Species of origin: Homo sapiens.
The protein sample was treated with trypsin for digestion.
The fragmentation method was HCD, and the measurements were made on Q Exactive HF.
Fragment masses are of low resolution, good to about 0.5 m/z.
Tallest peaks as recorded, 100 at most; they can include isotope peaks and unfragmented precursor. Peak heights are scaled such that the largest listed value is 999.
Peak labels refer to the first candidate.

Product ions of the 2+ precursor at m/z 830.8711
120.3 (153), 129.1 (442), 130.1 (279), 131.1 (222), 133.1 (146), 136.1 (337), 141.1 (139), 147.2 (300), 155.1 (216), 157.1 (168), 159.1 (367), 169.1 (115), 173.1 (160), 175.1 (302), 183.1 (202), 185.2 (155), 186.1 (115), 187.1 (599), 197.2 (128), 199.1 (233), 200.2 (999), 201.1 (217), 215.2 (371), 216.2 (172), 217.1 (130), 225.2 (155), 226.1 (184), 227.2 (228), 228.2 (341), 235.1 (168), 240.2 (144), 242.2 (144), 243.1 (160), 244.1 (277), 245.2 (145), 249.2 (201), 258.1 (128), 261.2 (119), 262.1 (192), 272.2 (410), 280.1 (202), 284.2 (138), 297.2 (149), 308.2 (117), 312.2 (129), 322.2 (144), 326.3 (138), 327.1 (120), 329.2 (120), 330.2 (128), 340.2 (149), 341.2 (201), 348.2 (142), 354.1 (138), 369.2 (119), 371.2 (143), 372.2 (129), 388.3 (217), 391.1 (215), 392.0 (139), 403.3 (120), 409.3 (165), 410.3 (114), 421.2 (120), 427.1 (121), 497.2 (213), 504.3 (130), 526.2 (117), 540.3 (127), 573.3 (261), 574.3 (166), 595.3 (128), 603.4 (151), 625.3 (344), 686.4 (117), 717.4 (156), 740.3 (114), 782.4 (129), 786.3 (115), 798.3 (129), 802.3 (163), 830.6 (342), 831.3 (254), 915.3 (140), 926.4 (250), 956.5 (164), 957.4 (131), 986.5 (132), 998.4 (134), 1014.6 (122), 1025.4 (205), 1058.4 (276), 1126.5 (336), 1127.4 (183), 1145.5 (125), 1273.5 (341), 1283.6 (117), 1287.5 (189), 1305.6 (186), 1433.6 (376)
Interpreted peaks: 147.2 [y1]; 262.1 [y2]; 504.3 [y5]; 603.4 [y6]; 740.3 [y7]; 926.4 [y8]; 1025.4 [y9]; 1126.5 [y10]; 1273.5 [y11]; 1433.6 [y12]; 228.2 [b2]; 388.3 [b3]; 1058.4 [b8]; 129.1 [y1-H2O]; 244.1 [y2-H2O]; 717.4 [b6-H2O]; 200.2 [a2]; 159.1 [Imm-W]; 1127.4 [y10 M+1]
Peptide candidates: {"NIC[+57.0215]FTVWDVGGQDK plus a sodium ion in place of a proton (+21.982 Da), site not determined": 0.90}
From protein: ADP-ribosylation factor 5 (ARF5, P84085)
Protein's organism: Homo sapiens
Precursor neutral mass: 1659.728 Da